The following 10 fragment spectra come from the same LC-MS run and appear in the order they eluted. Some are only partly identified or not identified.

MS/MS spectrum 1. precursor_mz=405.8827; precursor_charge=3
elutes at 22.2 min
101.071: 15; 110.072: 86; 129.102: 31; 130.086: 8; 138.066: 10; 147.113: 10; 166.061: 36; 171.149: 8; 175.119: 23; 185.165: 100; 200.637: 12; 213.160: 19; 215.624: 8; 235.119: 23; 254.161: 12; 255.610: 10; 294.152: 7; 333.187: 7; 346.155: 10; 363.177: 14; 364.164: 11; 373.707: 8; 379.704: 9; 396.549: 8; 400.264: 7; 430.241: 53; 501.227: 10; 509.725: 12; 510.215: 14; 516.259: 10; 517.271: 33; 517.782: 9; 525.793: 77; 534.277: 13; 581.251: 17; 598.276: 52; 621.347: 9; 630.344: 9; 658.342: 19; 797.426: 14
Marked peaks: y1 175.119, y3 333.187, y4 430.241, y4 2+ 215.624, y8 797.426, y10 2+ 525.793, b1 166.061, b5 2+ 294.152, b6 658.342, a1 138.066, a2 235.119, a6 630.344, int(PR) 254.161, int(PRPAAQ) 621.347, imm. Q 101.071, imm. H 110.072
Top hit: [Formyl]-HPRPAAQPSAR
ID confidence: 0.85
Bonds covered: 7 of 10

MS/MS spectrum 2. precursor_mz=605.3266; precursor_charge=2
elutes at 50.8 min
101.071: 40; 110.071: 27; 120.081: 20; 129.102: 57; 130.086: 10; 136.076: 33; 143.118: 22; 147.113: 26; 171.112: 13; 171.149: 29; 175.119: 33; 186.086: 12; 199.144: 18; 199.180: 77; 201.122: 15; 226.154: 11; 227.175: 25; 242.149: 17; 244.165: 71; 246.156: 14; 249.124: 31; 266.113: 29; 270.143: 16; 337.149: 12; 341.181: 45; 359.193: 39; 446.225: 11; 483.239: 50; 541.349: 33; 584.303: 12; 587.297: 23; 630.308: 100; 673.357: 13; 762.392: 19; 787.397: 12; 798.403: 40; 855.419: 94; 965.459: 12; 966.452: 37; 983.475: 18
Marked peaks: y1 147.113, y3 359.193, y4 446.225, y6 630.308, y8 798.403, y9 855.419, y10 983.475, b2 227.175, y1-H2O 129.102, y1-NH3 130.086, y3-H2O 341.181, y10-H2O 965.459, y10-NH3 966.452, y10-H2O 2+ 483.239, a2 199.180, int(QG) 186.086, int(LQ) 242.149, imm. Q 101.071
Top hit: LLQGPAPSSPS[Formyl]K
ID confidence: 0.85
Bonds covered: 7 of 11

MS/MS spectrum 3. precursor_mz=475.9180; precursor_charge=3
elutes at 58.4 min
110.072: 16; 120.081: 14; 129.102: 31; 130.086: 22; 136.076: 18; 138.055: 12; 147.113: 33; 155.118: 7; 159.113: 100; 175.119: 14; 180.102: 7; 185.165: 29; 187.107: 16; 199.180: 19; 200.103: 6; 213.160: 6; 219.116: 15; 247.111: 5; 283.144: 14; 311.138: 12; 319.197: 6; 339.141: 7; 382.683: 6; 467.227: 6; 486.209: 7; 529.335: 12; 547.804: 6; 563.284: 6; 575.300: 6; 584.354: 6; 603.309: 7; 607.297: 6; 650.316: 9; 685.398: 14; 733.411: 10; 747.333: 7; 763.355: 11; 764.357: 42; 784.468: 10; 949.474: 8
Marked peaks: y1 147.113, y3 319.197, y5 529.335, y11 2+ 607.297, b2 213.160, y1-H2O 129.102, y1-NH3 130.086, y9-H2O 949.474, y11-CH4SO 2+ 575.300, a2 185.165, imm. H 110.072
Top hit: VIM[Oxidation]VT[Formyl]GDHPITAK
ID confidence: 0.35

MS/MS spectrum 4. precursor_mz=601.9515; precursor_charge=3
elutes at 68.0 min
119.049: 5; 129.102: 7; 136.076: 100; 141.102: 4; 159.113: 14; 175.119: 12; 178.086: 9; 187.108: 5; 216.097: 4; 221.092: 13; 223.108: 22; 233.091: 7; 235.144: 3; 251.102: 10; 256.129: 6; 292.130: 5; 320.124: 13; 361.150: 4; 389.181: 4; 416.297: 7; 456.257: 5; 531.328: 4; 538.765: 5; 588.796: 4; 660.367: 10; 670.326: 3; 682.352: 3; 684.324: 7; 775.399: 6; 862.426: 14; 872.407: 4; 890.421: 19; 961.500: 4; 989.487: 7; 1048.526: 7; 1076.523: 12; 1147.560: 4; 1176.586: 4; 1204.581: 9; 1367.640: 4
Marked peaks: y1 175.119, y3 416.297, y4 531.328, y5 660.367, y6 775.399, y7 890.421, y8 989.487, y9 1076.523, y9 2+ 538.765, y10 1147.560, y11 1204.581, y12 1367.640, y12 2+ 684.324, b2 251.102, y7-H2O 872.407, b2-H2O 233.091, b3-H2O 320.124, a2 223.108, int(SV-CO) 159.113, int(SV) 187.108, int(GAS) 216.097, int(YG) 221.092, int(YGA) 292.130, imm. Y 136.076
Top hit: YSSVYGASVS[Formyl]DEDLKR
ID confidence: 0.80
Other contenders: YSSVYGAS[Formyl]VSDEDLKR (prob. 0.05)
The peaks do not settle the modification site.

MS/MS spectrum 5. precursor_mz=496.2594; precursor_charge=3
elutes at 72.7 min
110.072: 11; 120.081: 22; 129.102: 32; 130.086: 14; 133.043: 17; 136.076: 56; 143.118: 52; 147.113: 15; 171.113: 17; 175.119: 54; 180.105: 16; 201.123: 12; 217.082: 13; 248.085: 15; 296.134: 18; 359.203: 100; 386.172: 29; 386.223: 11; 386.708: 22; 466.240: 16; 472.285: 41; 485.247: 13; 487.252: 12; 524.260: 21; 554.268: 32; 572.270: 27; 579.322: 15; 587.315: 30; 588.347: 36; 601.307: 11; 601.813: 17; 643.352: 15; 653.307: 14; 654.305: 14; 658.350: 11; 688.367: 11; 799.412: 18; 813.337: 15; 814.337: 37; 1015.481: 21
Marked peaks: y1 175.119, y3 359.203, y3 2+ 180.105, y4 472.285, y5 587.315, y6 688.367, b2 171.113, b4 466.240, b5 579.322, b7 799.412, b9 1015.481, a2 143.118, int(TD) 217.082, int(TH[Carbamidomethyl]) 296.134, imm. H 110.072, imm. Y 136.076
Top hit: GITH[Carbamidomethyl]IGYTDLPSR
ID confidence: 0.70

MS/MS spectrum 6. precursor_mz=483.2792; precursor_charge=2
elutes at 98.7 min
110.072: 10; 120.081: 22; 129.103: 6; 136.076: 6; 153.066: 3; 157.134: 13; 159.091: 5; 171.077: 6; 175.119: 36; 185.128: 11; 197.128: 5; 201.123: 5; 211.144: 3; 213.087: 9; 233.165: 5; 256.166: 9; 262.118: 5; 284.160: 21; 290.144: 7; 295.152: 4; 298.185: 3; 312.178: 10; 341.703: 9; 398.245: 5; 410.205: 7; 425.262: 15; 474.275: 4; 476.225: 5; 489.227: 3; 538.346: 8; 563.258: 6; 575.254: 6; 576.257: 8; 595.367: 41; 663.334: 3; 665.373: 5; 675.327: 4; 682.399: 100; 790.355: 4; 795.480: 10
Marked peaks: y1 175.119, y2 312.178, y3 425.262, y4 538.346, y5 595.367, y5 2+ 298.185, y6 682.399, y6 2+ 341.703, y7 795.480, y7 2+ 398.245, b2 171.077, b3 284.160, y2-NH3 295.152, y6-NH3 665.373, b2-H2O 153.066, b5-H2O 410.205, a3 256.166, p-H2O 2+ 474.275, int(AL-CO) 157.134, int(AL) 185.128, int(LS) 201.123, imm. H 110.072
Top hit: [Formyl]-AALSGLLHR
ID confidence: 0.90
Bonds covered: 7 of 8

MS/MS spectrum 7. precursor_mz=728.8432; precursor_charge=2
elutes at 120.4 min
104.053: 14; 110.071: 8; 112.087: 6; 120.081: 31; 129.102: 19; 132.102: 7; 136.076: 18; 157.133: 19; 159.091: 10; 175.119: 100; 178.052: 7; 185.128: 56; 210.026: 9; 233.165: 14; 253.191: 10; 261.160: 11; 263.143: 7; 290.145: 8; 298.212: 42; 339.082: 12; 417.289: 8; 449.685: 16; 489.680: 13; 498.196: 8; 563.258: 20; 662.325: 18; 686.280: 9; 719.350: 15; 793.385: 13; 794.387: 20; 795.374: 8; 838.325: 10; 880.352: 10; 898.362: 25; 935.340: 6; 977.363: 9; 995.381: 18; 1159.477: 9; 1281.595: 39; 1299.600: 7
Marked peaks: y1 175.119, y2 290.145, y4 563.258, y5 662.325, y7 898.362, y7 2+ 449.685, y9 1159.477, b2 185.128, b3 298.212, y7-H2O 880.352, y8-NH3 995.381, y8-NH3 2+ 498.196, a2 157.133, int(LF-CO) 233.165, int(LF) 261.160, imm. R-NH3 112.087, imm. F 120.081, imm. W 159.091
Top hit: LALFNPDVSWDR, carrying an aluminium ion in place of three protons (+23.958 Da) at an undetermined site
ID confidence: 0.90

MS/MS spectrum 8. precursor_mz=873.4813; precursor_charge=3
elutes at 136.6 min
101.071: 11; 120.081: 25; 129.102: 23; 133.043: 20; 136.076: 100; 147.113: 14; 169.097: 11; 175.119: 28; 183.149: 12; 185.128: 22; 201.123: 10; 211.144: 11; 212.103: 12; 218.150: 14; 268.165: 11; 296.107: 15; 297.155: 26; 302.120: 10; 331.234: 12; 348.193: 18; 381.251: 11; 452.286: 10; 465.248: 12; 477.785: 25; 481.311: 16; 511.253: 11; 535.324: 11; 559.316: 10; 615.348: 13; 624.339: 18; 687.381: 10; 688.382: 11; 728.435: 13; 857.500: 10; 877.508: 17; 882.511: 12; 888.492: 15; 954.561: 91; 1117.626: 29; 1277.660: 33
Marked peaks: y1 147.113, y2 218.150, y3 331.234, y9 954.561, y9 2+ 477.785, y10 1117.626, y10 2+ 559.316, y11 1277.660, b2 185.128, b3 348.193, b6 615.348, b7 728.435, y1-H2O 129.102, y2-NH3 201.123, b9-H2O 882.511, int(PA) 169.097, int(PL-CO) 183.149, int(PL) 211.144, int(PLG) 268.165, int(PAQ) 297.155, int(PLGL) 381.251, int(PLGLA) 452.286, int(PAQS[Formyl]V) 511.253, int(PAQS[Formyl]VI) 624.339, imm. Q 101.071, imm. C(cam) 133.043, imm. Y 136.076
Top hit: IAYPLGLATLGATVC[Carbamidomethyl]YPAQS[Formyl]VIIAK
ID confidence: 0.35

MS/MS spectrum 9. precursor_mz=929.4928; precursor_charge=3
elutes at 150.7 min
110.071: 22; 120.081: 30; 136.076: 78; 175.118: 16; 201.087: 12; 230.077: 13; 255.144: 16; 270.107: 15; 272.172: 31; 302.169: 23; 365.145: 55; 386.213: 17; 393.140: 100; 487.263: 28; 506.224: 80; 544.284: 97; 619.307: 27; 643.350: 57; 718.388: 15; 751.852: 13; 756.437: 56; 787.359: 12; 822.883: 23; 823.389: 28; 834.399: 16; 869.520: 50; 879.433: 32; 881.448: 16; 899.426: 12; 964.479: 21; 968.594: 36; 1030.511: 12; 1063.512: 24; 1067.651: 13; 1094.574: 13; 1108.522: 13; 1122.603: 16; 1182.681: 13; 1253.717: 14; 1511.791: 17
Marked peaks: y1 175.118, y2 272.172, y3 386.213, y4 487.263, y5 544.284, y6 643.350, y7 756.437, y8 869.520, y9 968.594, y10 1067.651, y11 1182.681, y12 1253.717, y14 1511.791, b2 230.077, b3 393.140, b4 506.224, b5 619.307, b7 834.399, y2-NH3 255.144, b9-H2O 1030.511, a3 365.145, int(EA) 201.087, imm. Y 136.076
Top hit: [Formyl]-SNYLLNTTIAGVEEADVVLLVGTNPR
ID confidence: 0.65
Other contenders: S[Formyl]NYLLNTTIAGVEEADVVLLVGTNPR (prob. 0.20)
The peaks do not settle the modification site.

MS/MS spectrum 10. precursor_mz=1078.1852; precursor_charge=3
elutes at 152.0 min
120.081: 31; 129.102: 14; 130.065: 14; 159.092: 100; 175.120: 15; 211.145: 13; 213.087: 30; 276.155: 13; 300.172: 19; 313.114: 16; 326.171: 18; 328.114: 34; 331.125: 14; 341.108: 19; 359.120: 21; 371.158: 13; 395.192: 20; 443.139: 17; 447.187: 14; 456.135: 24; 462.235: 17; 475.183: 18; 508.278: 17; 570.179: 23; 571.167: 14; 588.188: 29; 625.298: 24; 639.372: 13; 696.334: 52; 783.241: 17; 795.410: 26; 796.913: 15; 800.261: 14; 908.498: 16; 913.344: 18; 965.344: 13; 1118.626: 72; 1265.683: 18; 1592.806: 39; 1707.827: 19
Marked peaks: y2 276.155, y3 462.235, y4 625.298, y5 696.334, y6 795.410, y7 908.498, y9 1118.626, y10 1265.683, y13 1592.806, y13 2+ 796.913, y14 1707.827, b3 359.120, b5 588.188, b7 800.261, b8 913.344, y1-H2O 129.102, b3-H2O 341.108, b4-H2O 456.135, b5-H2O 570.179, b5-NH3 571.167, b7-NH3 783.241, a3 331.125, int(PL) 211.145, int(PD) 213.087, int(LW) 300.172, int(PDL) 326.171, int(DPD) 328.114, int(DPDD) 443.139, int(PDDF) 475.183, int(PDLSIL) 639.372, imm. F 120.081, imm. W 159.092
Top hit: [Formyl]-DNTDNPDLSILWIDPDDFPLLVAYWEK
ID confidence: 0.75
Other contenders: DNT[Formyl]DNPDLSILWIDPDDFPLLVAYWEK (prob. 0.15)
The peaks do not settle the modification site.

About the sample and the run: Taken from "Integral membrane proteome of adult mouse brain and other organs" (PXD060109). The sample under study is from Mus musculus. Membrane preparations extracted with 100 mM Na2CO3 pH 11, pellets solubilized in ComplexioLyte91, short SDS-PAGE, in-gel tryptic digestion; nanoLC C18 reversed-phase, LTQ Orbitrap XL (also Q Exactive HF-X), label-free quantification. Conditions of this sample: genotype: wild type; material: heart; extract: integral membrane fraction (carbonate-extracted); time: adult. The protease used was trypsin.